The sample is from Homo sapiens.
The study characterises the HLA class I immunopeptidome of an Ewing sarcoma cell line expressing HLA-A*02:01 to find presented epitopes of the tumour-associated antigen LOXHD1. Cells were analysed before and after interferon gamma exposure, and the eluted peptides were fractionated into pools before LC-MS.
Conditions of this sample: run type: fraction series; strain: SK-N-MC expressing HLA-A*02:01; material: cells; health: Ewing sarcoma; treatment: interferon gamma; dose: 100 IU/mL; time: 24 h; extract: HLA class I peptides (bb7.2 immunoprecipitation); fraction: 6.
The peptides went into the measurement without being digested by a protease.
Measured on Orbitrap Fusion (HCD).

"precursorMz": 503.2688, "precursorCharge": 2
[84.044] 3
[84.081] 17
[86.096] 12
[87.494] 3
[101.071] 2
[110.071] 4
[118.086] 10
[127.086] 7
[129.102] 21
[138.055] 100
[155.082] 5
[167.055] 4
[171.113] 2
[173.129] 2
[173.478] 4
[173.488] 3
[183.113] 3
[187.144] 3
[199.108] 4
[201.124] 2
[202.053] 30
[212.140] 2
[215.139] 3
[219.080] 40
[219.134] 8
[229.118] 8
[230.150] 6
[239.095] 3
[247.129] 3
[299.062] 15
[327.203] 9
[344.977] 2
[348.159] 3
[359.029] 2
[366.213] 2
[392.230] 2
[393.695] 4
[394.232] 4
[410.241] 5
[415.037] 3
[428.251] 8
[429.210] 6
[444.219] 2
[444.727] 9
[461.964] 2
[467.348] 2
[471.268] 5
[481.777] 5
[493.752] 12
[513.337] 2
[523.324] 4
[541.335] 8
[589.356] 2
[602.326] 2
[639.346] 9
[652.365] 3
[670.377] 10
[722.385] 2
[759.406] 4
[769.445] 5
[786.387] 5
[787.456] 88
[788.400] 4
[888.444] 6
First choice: AM(+15.99)PTKTIEV 95%
Formula: C43H76N10O15S
Theoretical neutral mass: 1004.5212 Da
Precursor error: +1.8 ppm
Explained intensity: 45%
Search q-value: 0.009
Organism: Homo sapiens
Measured neutral mass: 1004.523 Da
Assignments: 84.044: imm. E-H2O, 84.081: imm. K-NH3, 86.096: imm. L/I, 118.086: y1, 155.082: b2-CH4SO, 219.080: b2, 229.118: y2-H2O, 247.129: y2, 327.203: int(PTK), 394.232: y7^2, 428.251: int(PTKT), 444.727: b8^2, 471.268: prec-CH4SO^2, 541.335: int(PTKTI), 589.356: y5, 670.377: int(PTKTIE), 759.406: b7, 769.445: y7-H2O, 787.456: y7, 888.444: b8